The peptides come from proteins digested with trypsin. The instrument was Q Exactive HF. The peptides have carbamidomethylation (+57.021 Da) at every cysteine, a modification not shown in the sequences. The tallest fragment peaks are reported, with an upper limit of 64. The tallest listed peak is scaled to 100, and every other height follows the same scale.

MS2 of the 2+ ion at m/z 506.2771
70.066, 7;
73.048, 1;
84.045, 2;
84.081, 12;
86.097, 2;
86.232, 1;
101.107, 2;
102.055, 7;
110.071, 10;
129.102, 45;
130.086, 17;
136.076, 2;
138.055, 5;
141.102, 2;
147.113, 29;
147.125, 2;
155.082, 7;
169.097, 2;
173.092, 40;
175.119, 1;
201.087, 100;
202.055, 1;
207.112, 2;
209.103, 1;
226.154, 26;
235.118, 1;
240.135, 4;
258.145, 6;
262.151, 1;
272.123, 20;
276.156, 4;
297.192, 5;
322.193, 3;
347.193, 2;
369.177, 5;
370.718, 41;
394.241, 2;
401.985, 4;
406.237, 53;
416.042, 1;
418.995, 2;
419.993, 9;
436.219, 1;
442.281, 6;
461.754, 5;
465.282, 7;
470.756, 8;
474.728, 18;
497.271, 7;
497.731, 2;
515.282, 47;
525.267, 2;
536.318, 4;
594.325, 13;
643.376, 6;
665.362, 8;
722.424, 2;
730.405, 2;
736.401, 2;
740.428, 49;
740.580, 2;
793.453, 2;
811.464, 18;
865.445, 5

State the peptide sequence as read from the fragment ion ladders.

For precursor m/z 506.2771 and charge 2+: neutral mass 1010.540 Da.

For the y series, read from the C-terminus and start from water plus a proton (19.018):
y1 147.113: +128.095 = K
y2 276.156: +129.043 = E
y3 347.193: +71.037 = A
y5 515.282: +168.089 = a gap that could be A + P
y6 643.376: +128.094 = K
y7 740.428: +97.052 = P
y8 811.464: +71.036 = A
Remainder from the last y ion to MH+: 200.08 = a gap that could be A + E

b series read N-terminus first; origin at a proton (1.007):
b2 201.087: +200.080 = a gap that could be A + E
b3 272.123: +71.036 = A
b4 369.177: +97.054 = P
b5 497.271: +128.094 = K
b6 594.325: +97.054 = P
b7 665.362: +71.037 = A
b8 736.401: +71.039 = A
b9 865.445: +129.044 = E
Gap between the last b ion and the whole peptide (MH+, less water): 128.09 = K

The steps fix [gap 200.080]APKPAAEK, where a mass stands for residues that they leave open.

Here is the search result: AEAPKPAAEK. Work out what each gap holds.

200.080 = AE (calculated 200.080)
Total: 1010.540 Da calculated, 1010.540 Da from the precursor.

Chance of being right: 99%
Annotated peaks:
b2 201.087
y8^2 406.237
y7 740.428
y5 515.282
y1-H2O 129.102
y7^2 370.718
a2 173.092
y1 147.113
int PK 226.154
b3 272.123
y8 811.464
y1-NH3 130.086
b6 594.325
imm(K-NH3) 84.081
y9^2 470.756
b7 665.362
imm(P) 70.066
imm(E) 102.055
int PKPAA 465.282
b5 497.271
y6 643.376
y5^2 258.145
y9-H2O^2 461.754
int APK 297.192
b4 369.177
b9 865.445
y2 276.156
b5-H2O^2 240.135
y6^2 322.193
int AP 169.097
y3 347.193
y7-H2O 722.424
b8 736.401
int AP-CO 141.102
imm(K) 101.107
y8-H2O 793.453
imm(E-H2O) 84.045
int APKP 394.241